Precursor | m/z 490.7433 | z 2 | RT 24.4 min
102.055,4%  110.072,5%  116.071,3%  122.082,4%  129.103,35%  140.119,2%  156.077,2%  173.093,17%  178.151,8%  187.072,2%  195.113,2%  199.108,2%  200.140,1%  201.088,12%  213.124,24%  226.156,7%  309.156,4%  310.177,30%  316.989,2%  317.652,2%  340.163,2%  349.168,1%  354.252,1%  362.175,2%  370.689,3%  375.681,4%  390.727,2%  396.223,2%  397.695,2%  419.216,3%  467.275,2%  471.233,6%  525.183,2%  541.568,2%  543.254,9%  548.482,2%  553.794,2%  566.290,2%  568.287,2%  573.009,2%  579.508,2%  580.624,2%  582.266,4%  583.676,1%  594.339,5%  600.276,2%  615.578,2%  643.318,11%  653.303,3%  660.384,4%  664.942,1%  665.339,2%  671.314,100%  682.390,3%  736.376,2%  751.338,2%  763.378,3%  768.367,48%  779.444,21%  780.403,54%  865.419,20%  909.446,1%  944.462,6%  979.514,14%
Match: AEGERQPPP (prob. 99%)
Mass error: -0.3 ppm; Cleavages seen: 7 of 8; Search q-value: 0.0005; Protein match: Serine/threonine-protein phosphatase 2A activator (PTPA, Q15257); Position in protein: 2-10; Protein's organism: Homo sapiens; Order taken from the database: G3-E4
Peaks accounted for:
102.055,4%[Imm-E]  110.072,5%[?]  116.071,3%[y1+]  122.082,4%[?]  129.103,35%[?]  140.119,2%[?]  156.077,2%[?]  173.093,17%[a2+]  178.151,8%[?]  187.072,2%[EG internal]  195.113,2%[y2-H2O+]  199.108,2%[?]  200.140,1%[?]  201.088,12%[b2+]  213.124,24%[y2+]  226.156,7%[?]  309.156,4%[?]  310.177,30%[y3+]  316.989,2%[?]  317.652,2%[?]  340.163,2%[?]  349.168,1%[?]  354.252,1%[?]  362.175,2%[?]  370.689,3%[?]  375.681,4%[b7-H2O++]  390.727,2%[?]  396.223,2%[?]  397.695,2%[?]  419.216,3%[?]  467.275,2%[?]  471.233,6%[GERQ internal]  525.183,2%[?]  541.568,2%[?]  543.254,9%[b5+]  548.482,2%[?]  553.794,2%[?]  566.290,2%[?]  568.287,2%[?]  573.009,2%[?]  579.508,2%[?]  580.624,2%[?]  582.266,4%[?]  583.676,1%[?]  594.339,5%[y5+]  600.276,2%[?]  615.578,2%[?]  643.318,11%[a6+]  653.303,3%[b6-H2O+]  660.384,4%[?]  664.942,1%[?]  665.339,2%[?]  671.314,100%[b6+]  682.390,3%[?]  736.376,2%[?]  751.338,2%[b7-NH3+]  763.378,3%[y7-NH3+]  768.367,48%[b7+]  779.444,21%[?]  780.403,54%[y7+]  865.419,20%[b8+]  909.446,1%[y8+]  944.462,6%[?]  979.514,14%[?]

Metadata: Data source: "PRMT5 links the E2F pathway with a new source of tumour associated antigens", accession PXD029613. Organism(s): Homo sapiens. Immunopeptidomics of HLA class I peptides from HCT116 colon cancer cells treated with the PRMT5 inhibitor T1-44 or DMSO vehicle. The aim is to find retained-intron-derived peptides presented on MHC class I after PRMT5 inhibition. The experiment did not involve protease digestion of the sample. Analysis was carried out on Orbitrap Fusion Lumos.